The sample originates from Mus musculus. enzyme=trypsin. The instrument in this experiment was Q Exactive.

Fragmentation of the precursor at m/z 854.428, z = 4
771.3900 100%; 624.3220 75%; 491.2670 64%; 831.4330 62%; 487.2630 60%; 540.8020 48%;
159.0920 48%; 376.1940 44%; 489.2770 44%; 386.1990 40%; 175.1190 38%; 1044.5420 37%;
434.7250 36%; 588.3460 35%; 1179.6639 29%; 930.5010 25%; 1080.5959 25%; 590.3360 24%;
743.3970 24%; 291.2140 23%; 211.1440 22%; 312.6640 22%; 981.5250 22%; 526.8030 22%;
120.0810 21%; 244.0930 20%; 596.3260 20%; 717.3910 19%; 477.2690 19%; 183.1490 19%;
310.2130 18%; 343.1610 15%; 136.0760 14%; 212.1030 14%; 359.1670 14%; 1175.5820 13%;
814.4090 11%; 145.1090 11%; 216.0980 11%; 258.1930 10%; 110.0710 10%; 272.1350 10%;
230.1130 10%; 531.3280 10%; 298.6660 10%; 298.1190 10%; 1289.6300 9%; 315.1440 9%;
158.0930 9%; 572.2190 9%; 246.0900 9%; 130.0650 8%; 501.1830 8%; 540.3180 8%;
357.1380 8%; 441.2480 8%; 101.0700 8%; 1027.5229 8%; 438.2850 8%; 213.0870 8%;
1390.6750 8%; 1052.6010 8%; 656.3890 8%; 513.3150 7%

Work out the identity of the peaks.
y1 +R: 175.1190
y3 +SN: 376.1940
y4 +I: 489.2770
y5 +V: 588.3460
y6 +E: 717.3910
y7 +N: 831.4330
y8 +V: 930.5010
y9 +N: 1044.5420
y10 +M: 1175.5820
y11 +N: 1289.6300
y12 +T: 1390.6750
b1 +[iTRAQ4plex]-L: 258.1930
b3 +ND: 487.2630
b4 +H: 624.3220
b4²⁺: 312.6640
b5 +F: 771.3900
b5²⁺: 386.1990
b6²⁺ +P: 434.7250
b7 +L: 981.5250
b7²⁺: 491.2670
b8 +V: 1080.5959
b8²⁺: 540.8020
b9 +V: 1179.6639
b9²⁺: 590.3360
y1-NH3: 158.0930
y2-NH3: 272.1350
y3-NH3: 359.1670
y7-NH3: 814.4090
y9-NH3: 1027.5229
a4: 596.3260
a5: 743.3970
a8: 1052.6010
int PL-CO: 183.1490
int PL: 211.1440
int QT-H2O: 212.1030
int TN: 216.0980
int QT: 230.1130
int NE: 244.0930
int NM: 246.0900
int PLV: 310.2130
int WQ: 315.1440
int VNE: 343.1610
imm Q: 101.0700
imm H: 110.0710
imm F: 120.0810
imm W: 159.0920
tag ion: 145.1090

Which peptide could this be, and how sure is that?
[iTRAQ4plex]-LNDHFPLVVWQTGSGTQTNMNVNEVISNR - 99%

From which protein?
Fumarate hydratase, mitochondrial (Fh, P97807), residues 129 to 157.

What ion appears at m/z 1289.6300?
You are looking at y11 at m/z 1289.6300, which corresponds to the last 11 residues (NMNVNEVISNR), charge 1+.